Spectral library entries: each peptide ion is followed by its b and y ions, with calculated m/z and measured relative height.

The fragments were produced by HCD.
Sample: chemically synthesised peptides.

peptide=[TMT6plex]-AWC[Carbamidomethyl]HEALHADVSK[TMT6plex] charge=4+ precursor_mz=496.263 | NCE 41
[301.207, 23] [b1]
[376.276, 34] [y1]
[392.692, 33] [b4^2]
[412.204, 5] [b8^3]
[435.884, 1] [b9^3]
[457.213, 100] [b5^2]
[463.308, 86] [y2]
[474.226, 10] [b10^3]
[487.287, 21] [b2]
[492.732, 98] [b6^2]
[549.274, 18] [b7^2]
[562.376, 27] [y3]
[617.803, 2] [b8^2]
[647.317, 30] [b3]
[677.403, 22] [y4]
[710.835, 2] [b10^2]
[748.440, 14] [y5]
[784.376, 4] [b4]
[885.499, 2] [y6]
[913.419, 5] [b5]
[984.456, 6] [b6]
[1097.540, 3] [b7]

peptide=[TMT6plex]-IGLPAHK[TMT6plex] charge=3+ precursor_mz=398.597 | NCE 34
[257.171, 75] [y2^2]
[292.690, 6] [y3^2]
[341.216, 17] [y4^2]
[343.254, 7] [b1]
[376.276, 68] [y1]
[400.276, 35] [b2]
[409.758, 2] [b6^2]
[426.269, 1] [y6^2]
[513.360, 100] [b3]
[584.372, 15] [y3]
[610.413, 5] [b4]
[681.450, 31] [b5]

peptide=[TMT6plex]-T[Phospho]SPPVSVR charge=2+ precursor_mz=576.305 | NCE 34
[175.119, 64] [y1]
[274.187, 7] [y2]
[327.700, 15] [y6^2]
[361.219, 12] [y3]
[411.184, 65] [b1]
[498.216, 26] [b2]
[557.341, 14] [y5]
[595.269, 6] [b3]
[654.393, 96] [y6]
[741.425, 100] [y7]
[791.390, 18] [b5]
[977.491, 5] [b7]

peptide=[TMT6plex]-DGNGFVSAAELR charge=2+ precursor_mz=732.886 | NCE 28
[175.119, 36] [y1]
[288.203, 100] [y2]
[345.197, 34] [b1]
[402.219, 5] [b2]
[417.246, 3] [y3]
[488.283, 3] [y4]
[516.262, 9] [b3]
[559.320, 5] [y5]
[573.283, 6] [b4]
[646.352, 7] [y6]
[720.351, 13] [b5]
[745.420, 6] [y7]
[819.420, 12] [b6]
[906.452, 6] [b7]
[949.510, 7] [y9]
[977.489, 7] [b8]
[1048.526, 11] [b9]
[1120.575, 21] [y11]
[1177.569, 57] [b10]
[1290.653, 12] [b11]

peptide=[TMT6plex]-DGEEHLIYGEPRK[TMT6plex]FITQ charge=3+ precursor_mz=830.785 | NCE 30
[147.076, 12] [y1]
[248.124, 7] [y2]
[345.197, 40] [b1]
[399.185, 55] [b5^2]
[402.219, 2] [b2]
[455.727, 27] [b6^2]
[512.269, 15] [b7^2]
[531.261, 13] [b3]
[559.848, 100] [y7^2]
[593.801, 6] [b8^2]
[622.311, 3] [b9^2]
[652.880, 7] [y9^2]
[660.304, 24] [b4]
[686.833, 6] [b10^2]
[734.411, 8] [y10^2]
[790.954, 9] [y11^2]
[797.363, 19] [b5]
[813.410, 3] [b12^2]
[847.496, 8] [y12^2]
[910.447, 17] [b6]
[916.025, 16] [y13^2]
[980.546, 7] [y14^2]
[1023.531, 10] [b7]
[1045.068, 6] [y15^2]
[1065.573, 7] [b14^2]
[1073.578, 14] [y16^2]
[1118.688, 7] [y7]
[1304.752, 5] [y9]
[1372.658, 16] [b10]
[1467.816, 6] [y10]
[1580.900, 5] [y11]